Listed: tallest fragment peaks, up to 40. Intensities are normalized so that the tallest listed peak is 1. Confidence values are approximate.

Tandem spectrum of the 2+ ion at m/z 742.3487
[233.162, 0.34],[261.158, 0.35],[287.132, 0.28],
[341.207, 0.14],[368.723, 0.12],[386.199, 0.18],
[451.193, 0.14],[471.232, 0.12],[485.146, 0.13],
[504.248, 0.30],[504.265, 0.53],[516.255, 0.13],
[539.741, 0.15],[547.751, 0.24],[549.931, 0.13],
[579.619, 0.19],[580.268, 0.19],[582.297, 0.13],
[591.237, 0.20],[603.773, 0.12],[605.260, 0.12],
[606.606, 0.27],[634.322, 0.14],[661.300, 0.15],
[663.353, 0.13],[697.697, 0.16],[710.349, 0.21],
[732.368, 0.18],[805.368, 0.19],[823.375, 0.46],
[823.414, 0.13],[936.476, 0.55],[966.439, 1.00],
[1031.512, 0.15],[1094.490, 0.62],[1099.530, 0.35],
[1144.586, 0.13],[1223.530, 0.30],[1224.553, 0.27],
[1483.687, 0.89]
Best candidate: FLEQSM(ox)DIEDLK
Match confidence: 90%
Precursor mass error: -5.6 ppm; Share of listed intensity explained: 46%; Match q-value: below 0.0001; Organism: Bos taurus; Stretches of unproven order: F1-L2, S5-M6, D7-I8, E9-K12
Marked peaks: y8 (966.439); precursor (1483.687); y9 (1094.490); y4 (504.265); b2 (261.158); a2 (233.162); y10 (1223.530); y9++ (547.751); precursor-CH4SO++ (710.349); y6 (732.368); y10-NH3++ (603.773)

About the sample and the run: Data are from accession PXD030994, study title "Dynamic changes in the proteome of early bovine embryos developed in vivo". Origin (species): Bos taurus. The protein sample was treated with trypsin for digestion. Acquisition was done on timsTOF Pro.